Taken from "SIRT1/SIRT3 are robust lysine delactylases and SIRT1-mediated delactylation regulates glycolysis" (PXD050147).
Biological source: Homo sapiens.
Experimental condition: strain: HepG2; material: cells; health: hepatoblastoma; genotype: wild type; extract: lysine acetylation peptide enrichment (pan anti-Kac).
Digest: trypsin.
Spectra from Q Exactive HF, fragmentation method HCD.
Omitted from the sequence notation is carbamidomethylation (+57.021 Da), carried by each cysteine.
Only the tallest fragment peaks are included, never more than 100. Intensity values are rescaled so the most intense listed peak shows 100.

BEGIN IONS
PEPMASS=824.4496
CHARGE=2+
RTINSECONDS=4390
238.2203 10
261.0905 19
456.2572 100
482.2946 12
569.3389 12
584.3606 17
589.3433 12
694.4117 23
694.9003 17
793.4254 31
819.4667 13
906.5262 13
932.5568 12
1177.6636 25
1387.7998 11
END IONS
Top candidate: MEPITK(+42.01)ISHIPPSR
Confidence in the match: probable
Elemental formula: C73H122N20O21S | Calculated monoisotopic mass: 1646.8814 Da | Mass error: +2.0 ppm | Intensity explained: 79% | Protein match: Protein Jade-3 (JADE3, Q92613) | Position in protein: 294-307 | Order not shown by the fragments: M1-E2, P3-I4, T5-K6, S8-H9, P11-R14
Annotated peaks:
261.0905: b2+
456.2572: y4+
482.2946: int(PITK(+42.01))
569.3389: y5+
589.3433: y10++
694.4117: y12++
793.4254: y7+
906.5262: y8+
1177.6636: y10+
1387.7998: y12+